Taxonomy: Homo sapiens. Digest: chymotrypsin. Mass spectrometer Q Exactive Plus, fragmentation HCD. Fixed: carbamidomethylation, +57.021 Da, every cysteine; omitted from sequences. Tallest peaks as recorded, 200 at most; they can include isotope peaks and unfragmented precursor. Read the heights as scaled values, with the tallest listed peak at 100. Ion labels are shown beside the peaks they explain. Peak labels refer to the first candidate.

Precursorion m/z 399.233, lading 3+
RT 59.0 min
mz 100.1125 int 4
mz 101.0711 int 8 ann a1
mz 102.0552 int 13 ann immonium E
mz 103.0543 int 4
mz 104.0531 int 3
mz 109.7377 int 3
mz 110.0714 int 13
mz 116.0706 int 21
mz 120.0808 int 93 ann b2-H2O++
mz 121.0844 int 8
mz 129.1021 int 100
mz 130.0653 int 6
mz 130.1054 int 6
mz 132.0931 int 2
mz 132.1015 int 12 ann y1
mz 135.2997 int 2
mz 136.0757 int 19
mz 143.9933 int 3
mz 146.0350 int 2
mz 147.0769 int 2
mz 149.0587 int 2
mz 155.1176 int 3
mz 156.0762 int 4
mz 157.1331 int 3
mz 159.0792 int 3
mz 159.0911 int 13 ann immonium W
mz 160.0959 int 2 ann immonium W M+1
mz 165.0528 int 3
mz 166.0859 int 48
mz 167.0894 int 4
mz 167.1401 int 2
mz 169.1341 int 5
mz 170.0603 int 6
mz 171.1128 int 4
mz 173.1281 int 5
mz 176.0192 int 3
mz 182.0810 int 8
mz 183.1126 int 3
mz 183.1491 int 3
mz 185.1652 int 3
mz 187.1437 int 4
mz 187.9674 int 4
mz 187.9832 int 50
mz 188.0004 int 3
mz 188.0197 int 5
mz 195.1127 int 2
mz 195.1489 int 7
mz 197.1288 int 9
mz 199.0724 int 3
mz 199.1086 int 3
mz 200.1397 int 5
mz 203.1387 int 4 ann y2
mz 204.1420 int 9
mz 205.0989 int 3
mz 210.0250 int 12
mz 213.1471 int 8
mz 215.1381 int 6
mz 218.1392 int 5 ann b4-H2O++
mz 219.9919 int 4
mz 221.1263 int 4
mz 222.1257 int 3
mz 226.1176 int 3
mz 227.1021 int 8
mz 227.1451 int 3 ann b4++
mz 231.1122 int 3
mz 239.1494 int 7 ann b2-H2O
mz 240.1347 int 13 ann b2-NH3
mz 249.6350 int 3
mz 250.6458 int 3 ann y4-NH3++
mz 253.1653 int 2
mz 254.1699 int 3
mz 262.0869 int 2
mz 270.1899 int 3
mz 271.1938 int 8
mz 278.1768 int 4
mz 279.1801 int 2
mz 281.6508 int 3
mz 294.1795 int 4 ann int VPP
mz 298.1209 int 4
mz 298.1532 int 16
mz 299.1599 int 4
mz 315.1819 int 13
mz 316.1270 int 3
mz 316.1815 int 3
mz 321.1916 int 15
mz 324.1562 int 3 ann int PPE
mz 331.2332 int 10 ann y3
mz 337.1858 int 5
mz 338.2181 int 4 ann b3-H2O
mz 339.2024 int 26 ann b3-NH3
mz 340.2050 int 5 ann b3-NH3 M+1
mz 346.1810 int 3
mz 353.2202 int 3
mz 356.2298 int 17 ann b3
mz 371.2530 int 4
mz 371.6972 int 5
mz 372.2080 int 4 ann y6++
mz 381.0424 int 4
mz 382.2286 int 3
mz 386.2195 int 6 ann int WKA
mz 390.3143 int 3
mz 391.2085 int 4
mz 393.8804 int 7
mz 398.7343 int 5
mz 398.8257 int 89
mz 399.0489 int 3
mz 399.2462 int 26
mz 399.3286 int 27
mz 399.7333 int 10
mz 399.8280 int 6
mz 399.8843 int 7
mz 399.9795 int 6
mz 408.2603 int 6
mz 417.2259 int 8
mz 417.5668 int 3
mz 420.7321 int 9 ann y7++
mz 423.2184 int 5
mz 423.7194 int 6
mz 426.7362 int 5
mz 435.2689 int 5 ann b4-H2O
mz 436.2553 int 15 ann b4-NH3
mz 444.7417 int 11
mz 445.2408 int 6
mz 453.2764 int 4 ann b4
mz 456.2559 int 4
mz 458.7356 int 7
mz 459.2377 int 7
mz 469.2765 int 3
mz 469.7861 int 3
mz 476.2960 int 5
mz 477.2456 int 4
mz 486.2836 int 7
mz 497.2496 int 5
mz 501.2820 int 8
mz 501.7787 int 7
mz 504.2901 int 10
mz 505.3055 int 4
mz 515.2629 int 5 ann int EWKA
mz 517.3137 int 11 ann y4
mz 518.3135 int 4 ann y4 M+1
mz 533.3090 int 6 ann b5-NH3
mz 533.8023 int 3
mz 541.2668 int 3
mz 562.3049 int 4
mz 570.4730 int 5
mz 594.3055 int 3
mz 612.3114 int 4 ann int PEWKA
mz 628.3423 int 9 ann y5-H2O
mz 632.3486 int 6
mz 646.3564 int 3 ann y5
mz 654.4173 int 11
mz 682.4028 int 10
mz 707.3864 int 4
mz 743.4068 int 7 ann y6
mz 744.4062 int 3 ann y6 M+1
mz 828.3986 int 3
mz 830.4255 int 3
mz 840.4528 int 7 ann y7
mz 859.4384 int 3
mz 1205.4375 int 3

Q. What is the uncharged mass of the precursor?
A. 1194.677 Da, where the mass equals 3 times (m/z − 1.00728).

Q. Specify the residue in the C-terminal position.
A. It is leucine or isoleucine (L/I).

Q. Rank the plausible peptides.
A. QKVPPEWKAL
Certainty: 99%